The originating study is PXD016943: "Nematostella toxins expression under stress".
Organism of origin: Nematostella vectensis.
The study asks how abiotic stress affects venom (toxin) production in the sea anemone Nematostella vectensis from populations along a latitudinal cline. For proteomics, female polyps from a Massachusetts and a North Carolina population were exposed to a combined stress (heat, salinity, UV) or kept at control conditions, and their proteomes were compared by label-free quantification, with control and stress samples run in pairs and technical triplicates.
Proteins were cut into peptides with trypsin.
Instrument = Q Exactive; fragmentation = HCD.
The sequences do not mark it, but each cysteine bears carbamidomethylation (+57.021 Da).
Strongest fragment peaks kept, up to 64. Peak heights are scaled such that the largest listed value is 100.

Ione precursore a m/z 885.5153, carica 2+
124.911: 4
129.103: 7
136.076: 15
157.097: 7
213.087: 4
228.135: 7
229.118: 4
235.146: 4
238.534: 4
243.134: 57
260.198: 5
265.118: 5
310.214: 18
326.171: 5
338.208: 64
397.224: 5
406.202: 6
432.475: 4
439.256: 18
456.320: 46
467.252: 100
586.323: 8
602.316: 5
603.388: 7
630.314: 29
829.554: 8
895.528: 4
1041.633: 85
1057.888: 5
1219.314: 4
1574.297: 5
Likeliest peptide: (-17.03)-QLLEYVPDLLFPVLK
Confidence in the match: secure, 99%
Molecular formula: C88H136N16O22 | Mass error: +8.2 ppm | Share of listed intensity explained: 88% | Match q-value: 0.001 | Species: Nematostella vectensis
Peak annotations:
124.911: 4 "none"
129.103: 7 "y(1)-H2O"
136.076: 15 "immonium Y"
157.097: 7 "none"
213.087: 4 "int(PD)"
228.135: 7 "none"
229.118: 4 "int(DL)"
235.146: 4 "none"
238.534: 4 "none"
243.134: 57 "int(LE)"
260.198: 5 "y(2)"
265.118: 5 "none"
310.214: 18 "a(3)"
326.171: 5 "int(PDL)"
338.208: 64 "b(3)"
397.224: 5 "none"
406.202: 6 "none"
432.475: 4 "none"
439.256: 18 "a(4)"
456.320: 46 "y(4)"
467.252: 100 "b(4)"
586.323: 8 "int(PDLLF)"
602.316: 5 "a(5)"
603.388: 7 "y(5)"
630.314: 29 "b(5)"
829.554: 8 "y(7)"
895.528: 4 "none"
1041.633: 85 "y(9)"
1057.888: 5 "none"
1219.314: 4 "none"
1574.297: 5 "none"